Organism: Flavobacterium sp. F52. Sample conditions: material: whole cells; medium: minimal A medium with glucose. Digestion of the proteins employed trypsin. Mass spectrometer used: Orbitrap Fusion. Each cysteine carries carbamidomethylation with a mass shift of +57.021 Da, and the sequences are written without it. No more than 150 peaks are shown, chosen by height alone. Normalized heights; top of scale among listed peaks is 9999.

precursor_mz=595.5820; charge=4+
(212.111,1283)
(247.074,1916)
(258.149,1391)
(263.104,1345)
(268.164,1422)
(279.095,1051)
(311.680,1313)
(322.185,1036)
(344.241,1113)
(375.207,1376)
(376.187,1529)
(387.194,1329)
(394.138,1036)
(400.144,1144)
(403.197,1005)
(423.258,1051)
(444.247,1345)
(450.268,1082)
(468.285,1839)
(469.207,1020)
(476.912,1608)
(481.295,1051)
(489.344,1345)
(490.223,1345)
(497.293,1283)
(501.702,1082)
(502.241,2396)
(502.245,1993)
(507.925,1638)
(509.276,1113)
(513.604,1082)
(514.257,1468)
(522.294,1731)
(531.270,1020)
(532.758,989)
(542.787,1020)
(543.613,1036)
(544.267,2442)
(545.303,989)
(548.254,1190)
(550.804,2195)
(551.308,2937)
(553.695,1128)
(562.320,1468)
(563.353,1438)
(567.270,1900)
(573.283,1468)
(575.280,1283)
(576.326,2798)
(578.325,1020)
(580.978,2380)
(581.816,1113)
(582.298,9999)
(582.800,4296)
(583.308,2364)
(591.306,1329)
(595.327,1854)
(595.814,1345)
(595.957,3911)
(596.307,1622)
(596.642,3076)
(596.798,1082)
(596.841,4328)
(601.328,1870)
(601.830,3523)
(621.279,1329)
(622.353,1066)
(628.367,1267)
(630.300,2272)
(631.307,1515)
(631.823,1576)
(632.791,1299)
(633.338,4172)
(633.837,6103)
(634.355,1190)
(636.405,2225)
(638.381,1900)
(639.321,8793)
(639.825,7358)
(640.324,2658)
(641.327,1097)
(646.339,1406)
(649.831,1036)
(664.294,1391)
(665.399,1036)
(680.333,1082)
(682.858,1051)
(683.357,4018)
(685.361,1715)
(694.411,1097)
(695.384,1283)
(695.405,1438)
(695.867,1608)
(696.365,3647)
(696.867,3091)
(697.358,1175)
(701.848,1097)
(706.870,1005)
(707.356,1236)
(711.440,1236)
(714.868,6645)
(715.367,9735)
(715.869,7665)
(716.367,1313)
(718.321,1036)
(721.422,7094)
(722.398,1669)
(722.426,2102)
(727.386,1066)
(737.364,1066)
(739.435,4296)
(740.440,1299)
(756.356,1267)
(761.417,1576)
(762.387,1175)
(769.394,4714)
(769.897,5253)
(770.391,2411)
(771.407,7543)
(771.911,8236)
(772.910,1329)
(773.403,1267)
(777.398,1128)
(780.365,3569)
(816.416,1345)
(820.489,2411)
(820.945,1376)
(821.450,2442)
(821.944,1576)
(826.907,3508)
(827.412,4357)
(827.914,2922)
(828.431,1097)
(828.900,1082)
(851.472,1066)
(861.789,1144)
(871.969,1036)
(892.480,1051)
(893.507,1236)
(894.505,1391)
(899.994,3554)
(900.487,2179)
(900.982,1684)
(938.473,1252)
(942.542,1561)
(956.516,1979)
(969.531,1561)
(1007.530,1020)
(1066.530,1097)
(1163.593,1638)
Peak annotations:
489.34  y4+
636.41  y5+ +F
893.51  y8+ +GAE
633.34  y11++ +DKE
714.87  y12++ +Y
476.91  y12+++
771.41  y13++ +L
820.95  y14++ +V
899.99  y16++ +GT
956.52  y17++ +I
695.38  y19+++ +AT
468.29  b5+
638.38  b7+ +IG
739.44  b8+ +T
450.27  b5-H2O+
563.35  b6-H2O+
721.42  b8-H2O+
820.49  b9-H2O+
711.44  a8+
268.16  internal-PVA
633.84  y11++ isotope
715.37  y12++ isotope
715.87  y12++ 2nd isotope
716.37  y12++ 3rd isotope
722.43  b8-H2O+ isotope
740.44  b8+ isotope
771.91  y13++ isotope
821.45  y14++ isotope
894.51  y8+ isotope
Top hit: VPVATIGTVLYDKEGAEFTIKK
Confidence in the match: almost certain, 99%
Modified residues: none
Formula: C110H179N25O33
Calculated monoisotopic mass: 2378.3097 Da
Error: -4.5 ppm
Bond coverage: 11 of 21
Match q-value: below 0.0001
Protein match: Phenylalanine--tRNA ligase beta subunit (pheT, A0AAC9D3I0)
Protein positions: 93-114
Observed mass: 2378.299 Da
Order not fixed by the main ion series: V1-V3, A4-T5, D12-E14, G15-E17, T19-K22